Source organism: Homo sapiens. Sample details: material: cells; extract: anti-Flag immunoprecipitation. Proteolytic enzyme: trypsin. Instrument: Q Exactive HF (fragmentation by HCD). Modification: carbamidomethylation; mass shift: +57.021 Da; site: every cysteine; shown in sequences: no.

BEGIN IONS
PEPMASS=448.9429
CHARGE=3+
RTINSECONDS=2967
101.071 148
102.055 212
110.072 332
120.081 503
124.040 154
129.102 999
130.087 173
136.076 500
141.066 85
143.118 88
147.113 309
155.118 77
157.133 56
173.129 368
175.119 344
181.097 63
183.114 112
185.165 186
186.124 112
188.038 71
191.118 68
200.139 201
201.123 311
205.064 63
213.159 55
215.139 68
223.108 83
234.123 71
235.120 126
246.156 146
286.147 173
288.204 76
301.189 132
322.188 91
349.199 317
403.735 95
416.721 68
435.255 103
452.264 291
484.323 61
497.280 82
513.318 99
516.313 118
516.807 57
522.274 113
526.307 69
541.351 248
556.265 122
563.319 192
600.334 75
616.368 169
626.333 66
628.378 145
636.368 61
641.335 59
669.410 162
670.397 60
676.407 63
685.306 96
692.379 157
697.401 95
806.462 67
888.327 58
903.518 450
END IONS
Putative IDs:
  LSLKPHQGPVLR 0.99
PTMs: none
Elemental formula: C61H105N19O15
Theoretical neutral mass: 1343.8038 Da
Error: +2.3 ppm
Share of listed intensity explained: 33%
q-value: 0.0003
Species: Homo sapiens
Observed mass: 1343.807 Da
Residues the ladder does not order: P9-V10
Peak assignments: imm(Q) = 101.071; imm(H) = 110.072; a2 = 173.129; y1 = 175.119; b2-H2O = 183.114; b2 = 201.123; y2 = 288.204; y7++ = 403.735; y8++ = 452.264; y4 = 484.323; y9++ = 516.313; y5 = 541.351; y11++ = 616.368; y6 = 669.410; b6 = 676.407; y7 = 806.462; y8 = 903.518